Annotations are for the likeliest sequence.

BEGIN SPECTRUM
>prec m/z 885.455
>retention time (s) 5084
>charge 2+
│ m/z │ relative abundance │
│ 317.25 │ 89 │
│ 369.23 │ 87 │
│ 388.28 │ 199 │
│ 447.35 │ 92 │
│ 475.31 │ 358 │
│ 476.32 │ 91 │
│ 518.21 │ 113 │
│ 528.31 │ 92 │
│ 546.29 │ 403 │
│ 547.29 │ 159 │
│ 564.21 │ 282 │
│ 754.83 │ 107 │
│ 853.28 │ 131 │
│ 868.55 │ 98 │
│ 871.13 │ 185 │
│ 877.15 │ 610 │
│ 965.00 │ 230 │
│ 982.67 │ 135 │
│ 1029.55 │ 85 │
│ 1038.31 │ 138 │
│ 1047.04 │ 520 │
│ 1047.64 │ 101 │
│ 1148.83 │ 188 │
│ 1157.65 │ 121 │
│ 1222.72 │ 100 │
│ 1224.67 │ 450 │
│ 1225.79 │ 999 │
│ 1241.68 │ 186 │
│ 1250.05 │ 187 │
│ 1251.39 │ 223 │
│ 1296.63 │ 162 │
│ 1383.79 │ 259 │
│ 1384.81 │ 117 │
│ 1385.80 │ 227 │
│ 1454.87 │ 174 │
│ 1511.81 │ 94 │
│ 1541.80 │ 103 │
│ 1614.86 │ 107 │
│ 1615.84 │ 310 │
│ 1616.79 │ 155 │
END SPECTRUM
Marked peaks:
- 317.25: b1
- 369.23: y3-NH3
- 388.28: b2
- 447.35: a3
- 475.31: b3
- 476.32: b3 M+1
- 528.31: b4-H2O
- 546.29: b4
- 547.29: b4 M+1
- 564.21: y10++
- 1224.67: y11
Peptide call: (+229.16)-SASAPSFSVSAYPNR (prob. 0.99)
Modifications: a TMT 6/10/11-plex tag on the N-terminus; Formula: C75[13C]4H121N20[15N]O25; Intensity explained: 27%; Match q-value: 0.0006; Protein: Uncharacterized protein (PAPYR_10654, A0ABQ8U5H4); Position in protein: 583-597; Taxon: Paratrimastix pyriformis; Measured neutral mass: 1768.895 Da; Peptide ends: one end was not made by the enzyme

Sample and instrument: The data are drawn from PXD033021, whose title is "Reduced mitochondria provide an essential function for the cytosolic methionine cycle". Organism(s): Paratrimastix pyriformis. Sample conditions: material: cells; tmt channels: differential centrifugation subcellular fractions (LOPIT). Proteins were cut into peptides with trypsin. Setup: Orbitrap Fusion, CID. Low-resolution MS/MS; allow 0.5 m/z on fragment masses.